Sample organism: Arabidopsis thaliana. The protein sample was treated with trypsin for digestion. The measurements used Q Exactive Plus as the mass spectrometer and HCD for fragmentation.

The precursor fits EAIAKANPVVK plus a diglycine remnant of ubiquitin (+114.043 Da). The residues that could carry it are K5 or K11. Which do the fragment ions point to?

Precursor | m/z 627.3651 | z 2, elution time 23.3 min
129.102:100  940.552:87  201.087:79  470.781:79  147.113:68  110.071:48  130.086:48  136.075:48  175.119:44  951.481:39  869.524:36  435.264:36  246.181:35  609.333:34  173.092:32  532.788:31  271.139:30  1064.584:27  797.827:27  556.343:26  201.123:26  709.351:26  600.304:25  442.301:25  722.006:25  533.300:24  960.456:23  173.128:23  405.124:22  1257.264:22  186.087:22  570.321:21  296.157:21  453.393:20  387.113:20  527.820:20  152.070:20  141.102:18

The answer is K5, corresponding to EAIAK[+114.0429]ANPVVK. The ion evidence from y1 at 147.113, y2 at 246.181 and y4 at 442.301 matches a modified K5 and not a modification on K11.

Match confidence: 0.99
Annotated peaks:
129.102	y1-H2O
130.086	y1-NH3
147.113	y1
173.092	a2
186.087	int AN
201.087	b2
246.181	y2
296.157	b3-H2O
435.264	y7²⁺
442.301	y4
470.781	y8²⁺
556.343	y5
609.333	b5-H2O
869.524	y7
940.552	y8